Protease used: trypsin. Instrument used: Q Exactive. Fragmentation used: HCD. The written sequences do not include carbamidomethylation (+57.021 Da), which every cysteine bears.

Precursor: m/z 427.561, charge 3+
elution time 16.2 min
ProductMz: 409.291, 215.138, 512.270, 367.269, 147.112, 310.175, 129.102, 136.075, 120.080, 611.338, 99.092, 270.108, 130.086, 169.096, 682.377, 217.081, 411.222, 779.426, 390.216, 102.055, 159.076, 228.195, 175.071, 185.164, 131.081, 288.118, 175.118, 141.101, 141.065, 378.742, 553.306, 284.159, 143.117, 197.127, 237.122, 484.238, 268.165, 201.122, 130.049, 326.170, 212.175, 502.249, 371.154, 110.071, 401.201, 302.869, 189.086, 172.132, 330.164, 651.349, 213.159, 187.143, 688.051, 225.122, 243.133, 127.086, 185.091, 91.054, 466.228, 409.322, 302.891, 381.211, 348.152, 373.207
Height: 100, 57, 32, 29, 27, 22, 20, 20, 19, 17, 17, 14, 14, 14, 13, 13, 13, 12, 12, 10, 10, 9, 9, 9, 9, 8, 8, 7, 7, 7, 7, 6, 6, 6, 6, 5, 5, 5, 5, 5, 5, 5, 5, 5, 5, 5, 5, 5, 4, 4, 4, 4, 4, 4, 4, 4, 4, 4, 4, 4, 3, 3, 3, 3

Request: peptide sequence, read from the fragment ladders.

A neutral mass of 1279.661 Da follows from the precursor at m/z 427.561 with charge 3+.

The y-ion series, read from the C-terminus, with a start of 19.018 (water plus a proton):
y1 147.112: +128.094 = K
y2 310.175: +163.063 = Y
y3 411.222: +101.047 = T
y4 512.270: +101.048 = T
y5 611.338: +99.068 = V
y6 682.377: +71.039 = A
y7 779.426: +97.049 = P
Subtracting the last y ion from MH+: 501.24 = an unread stretch

b ladder as read from the N-terminus, with a proton (1.007) as the base:
b2 159.076: +158.069 = tentatively A + S, or G + T, order unknown
b3 288.118: +129.042 = E
b4 401.201: +113.083 = L/I
b5 502.249: +101.048 = T

Together the steps give [gap 158.069]ELTPAVTTYK, with each open stretch written as its mass. L = Leu or Ile.

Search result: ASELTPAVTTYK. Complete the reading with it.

158.069 Da is AS, whose residues add up to 158.069.
Its calculated mass is 1279.666 Da, and the precursor gives 1279.661.

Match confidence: very strong
Assigned peaks:
y4	512.27
y1	147.11
y2	310.18
y1-H2O	129.10
Y immonium	136.08
y5	611.34
b3-H2O	270.11
y1-NH3	130.09
y6	682.38
y3	411.22
y7	779.43
y7²⁺	390.22
E immonium	102.06
b2	159.08
a2	131.08
b3	288.12
b2-H2O	141.07
b5-H2O	484.24
PAV internal	268.17
b5	502.25
b4	401.20
SEL internal	330.16
y7-H2O²⁺	381.21
a4	373.21